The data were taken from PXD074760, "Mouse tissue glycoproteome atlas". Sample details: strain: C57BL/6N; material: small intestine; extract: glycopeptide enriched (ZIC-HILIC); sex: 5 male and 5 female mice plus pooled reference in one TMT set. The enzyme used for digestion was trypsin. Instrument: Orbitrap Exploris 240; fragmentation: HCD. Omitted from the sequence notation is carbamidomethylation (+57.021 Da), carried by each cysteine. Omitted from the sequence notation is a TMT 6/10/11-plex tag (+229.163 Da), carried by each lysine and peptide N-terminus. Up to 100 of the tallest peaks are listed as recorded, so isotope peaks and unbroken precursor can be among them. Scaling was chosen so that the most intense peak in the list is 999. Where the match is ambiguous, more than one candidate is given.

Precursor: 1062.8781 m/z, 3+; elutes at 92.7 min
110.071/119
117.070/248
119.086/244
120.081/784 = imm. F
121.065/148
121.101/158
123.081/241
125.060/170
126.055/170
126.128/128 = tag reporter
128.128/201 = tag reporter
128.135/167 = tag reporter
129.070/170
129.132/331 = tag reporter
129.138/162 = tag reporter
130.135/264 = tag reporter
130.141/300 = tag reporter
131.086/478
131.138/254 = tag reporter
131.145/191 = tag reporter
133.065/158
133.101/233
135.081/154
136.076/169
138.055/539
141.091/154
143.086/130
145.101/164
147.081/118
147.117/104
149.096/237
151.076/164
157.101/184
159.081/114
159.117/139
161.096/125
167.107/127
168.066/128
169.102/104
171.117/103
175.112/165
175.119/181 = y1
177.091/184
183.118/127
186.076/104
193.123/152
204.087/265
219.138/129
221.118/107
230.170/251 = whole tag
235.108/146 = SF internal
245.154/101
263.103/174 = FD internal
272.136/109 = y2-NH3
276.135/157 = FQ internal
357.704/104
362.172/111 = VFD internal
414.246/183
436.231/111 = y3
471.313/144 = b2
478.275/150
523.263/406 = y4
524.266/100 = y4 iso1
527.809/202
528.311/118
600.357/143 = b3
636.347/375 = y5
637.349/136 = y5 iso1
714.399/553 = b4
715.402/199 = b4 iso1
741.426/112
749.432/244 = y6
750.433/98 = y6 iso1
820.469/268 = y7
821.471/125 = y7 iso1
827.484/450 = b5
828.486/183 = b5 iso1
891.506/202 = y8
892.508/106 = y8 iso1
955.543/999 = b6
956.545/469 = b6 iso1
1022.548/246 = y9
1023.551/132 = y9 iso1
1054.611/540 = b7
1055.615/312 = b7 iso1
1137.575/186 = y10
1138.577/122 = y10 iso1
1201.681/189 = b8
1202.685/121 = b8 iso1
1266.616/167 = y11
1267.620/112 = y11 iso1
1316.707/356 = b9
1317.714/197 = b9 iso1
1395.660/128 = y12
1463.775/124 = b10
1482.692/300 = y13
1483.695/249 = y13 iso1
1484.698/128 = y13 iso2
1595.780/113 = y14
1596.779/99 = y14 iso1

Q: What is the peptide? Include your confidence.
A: IQENLQVFDFQLSEEDMAAILSFNR - 95%

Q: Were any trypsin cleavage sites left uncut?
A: Missed cleavages: none.